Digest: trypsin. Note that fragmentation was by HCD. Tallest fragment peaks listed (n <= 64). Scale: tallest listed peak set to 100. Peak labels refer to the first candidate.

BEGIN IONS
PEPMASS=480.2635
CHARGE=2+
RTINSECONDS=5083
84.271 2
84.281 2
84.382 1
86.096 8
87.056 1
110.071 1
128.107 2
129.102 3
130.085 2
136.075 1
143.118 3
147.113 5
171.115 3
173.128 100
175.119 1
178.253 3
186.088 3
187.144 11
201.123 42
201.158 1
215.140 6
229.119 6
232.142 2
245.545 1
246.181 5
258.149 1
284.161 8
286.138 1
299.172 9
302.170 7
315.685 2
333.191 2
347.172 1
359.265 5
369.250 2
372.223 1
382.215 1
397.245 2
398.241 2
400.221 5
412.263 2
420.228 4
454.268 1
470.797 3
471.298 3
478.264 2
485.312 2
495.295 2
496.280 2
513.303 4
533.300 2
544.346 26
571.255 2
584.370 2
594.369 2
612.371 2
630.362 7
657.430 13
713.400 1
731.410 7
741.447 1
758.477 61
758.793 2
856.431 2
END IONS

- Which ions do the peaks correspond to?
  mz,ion
147.113,y1
333.191,y2
420.228,y3
533.300,y4
630.362,y5
315.685,y5++
731.410,y6
229.119,b2
129.102,y1-H2O
130.085,y1-NH3
258.149,y4-H2O++
713.400,y6-H2O
201.123,a2
302.170,a3
86.096,imm L/I

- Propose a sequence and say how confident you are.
  1. DITPISWK (99%)

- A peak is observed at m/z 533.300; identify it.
  The ion at m/z 533.300 is y4, corresponding to the last 4 residues (ISWK), charge 1+.

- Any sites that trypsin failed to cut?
  No, none.